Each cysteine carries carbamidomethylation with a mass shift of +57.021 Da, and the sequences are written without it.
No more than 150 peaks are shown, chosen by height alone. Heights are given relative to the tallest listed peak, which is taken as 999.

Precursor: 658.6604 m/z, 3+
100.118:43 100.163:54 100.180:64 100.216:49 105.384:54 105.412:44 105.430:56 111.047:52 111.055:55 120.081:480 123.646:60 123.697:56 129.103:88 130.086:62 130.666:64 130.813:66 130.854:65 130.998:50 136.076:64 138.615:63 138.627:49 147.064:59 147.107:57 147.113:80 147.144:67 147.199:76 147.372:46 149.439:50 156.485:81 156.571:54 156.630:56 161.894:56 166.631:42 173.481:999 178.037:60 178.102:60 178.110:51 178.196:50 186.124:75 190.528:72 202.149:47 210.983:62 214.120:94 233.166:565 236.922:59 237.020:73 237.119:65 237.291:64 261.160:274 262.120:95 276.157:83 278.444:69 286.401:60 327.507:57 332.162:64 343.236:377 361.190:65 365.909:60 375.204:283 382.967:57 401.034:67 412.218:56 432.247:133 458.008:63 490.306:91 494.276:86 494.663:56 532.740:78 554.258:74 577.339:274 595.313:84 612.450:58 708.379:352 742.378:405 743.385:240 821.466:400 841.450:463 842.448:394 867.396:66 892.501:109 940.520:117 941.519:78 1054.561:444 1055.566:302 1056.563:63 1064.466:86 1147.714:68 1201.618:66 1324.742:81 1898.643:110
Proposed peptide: TGVHVEDEGGTALMSFPVK
Match confidence: 99%
Precursor mass error: +1.5 ppm; Matched intensity: 24%; Cleavages seen: 9 of 18; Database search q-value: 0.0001; Protein's organism: Nitratidesulfovibrio vulgaris
What each peak is: y1 = 147.11 | y3 = 343.24 | y4 = 490.31 | y5 = 577.34 | y6 = 708.38 | y7 = 821.47 | y8 = 892.50 | b5 = 494.28 | b8 = 867.40 | y1-18 = 129.10 | y1-17 = 130.09 | b11-18 = 1064.47 | b11-18^2+ = 532.74 | internal-SFP = 332.16 | F immonium = 120.08
Probable second peptide in the scan: LFNVVFYGVEK (2+), giving b2 = 261.16 | y2 = 276.16 | b3 = 375.20 | y4 = 432.25 | y5 = 595.31 | y6 = 742.38 | y7 = 841.45 | y8 = 940.52 | y9 = 1054.56

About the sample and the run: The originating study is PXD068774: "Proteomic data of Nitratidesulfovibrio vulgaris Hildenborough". Organism of origin: Nitratidesulfovibrio vulgaris str. Hildenborough. The sample: strain: Hildenborough DSM 644; material: whole cell pellet; treatment: no sulfamethoxazole; dose: 0 µM; medium: hydrogen, acetate, sulfate; time: day 31, late stationary phase; extract: tryptic digest of crude extract. The proteins were cleaved with trypsin. Measured on Orbitrap Fusion (HCD).